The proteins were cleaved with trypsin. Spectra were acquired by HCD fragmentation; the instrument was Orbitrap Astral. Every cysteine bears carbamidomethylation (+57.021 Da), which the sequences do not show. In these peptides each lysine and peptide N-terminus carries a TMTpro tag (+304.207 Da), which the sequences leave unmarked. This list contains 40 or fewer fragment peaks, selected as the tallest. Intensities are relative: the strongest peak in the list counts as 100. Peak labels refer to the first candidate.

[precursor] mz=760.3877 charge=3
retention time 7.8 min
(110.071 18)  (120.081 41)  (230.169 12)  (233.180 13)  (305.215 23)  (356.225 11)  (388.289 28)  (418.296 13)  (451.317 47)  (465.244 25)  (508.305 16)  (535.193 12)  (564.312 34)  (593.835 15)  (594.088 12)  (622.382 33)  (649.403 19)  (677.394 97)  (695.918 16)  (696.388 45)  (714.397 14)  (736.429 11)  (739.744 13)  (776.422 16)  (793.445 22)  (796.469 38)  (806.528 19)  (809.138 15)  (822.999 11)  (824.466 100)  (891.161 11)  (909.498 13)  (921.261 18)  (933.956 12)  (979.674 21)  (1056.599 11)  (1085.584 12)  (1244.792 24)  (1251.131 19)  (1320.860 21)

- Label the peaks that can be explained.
  y1 at 451.317, y3 at 622.382, y4 at 736.429, y5 at 793.445, b1 at 465.244, b2 at 564.312, b3 at 677.394, b4 at 824.466, y5-NH3 at 776.422, a3 at 649.403, a4 at 796.469, internal PYGGC at 535.193, immonium F at 120.081, tag ion at 305.215

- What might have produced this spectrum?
  * CVLFPYGGCQGNGNK (prob. 0.99)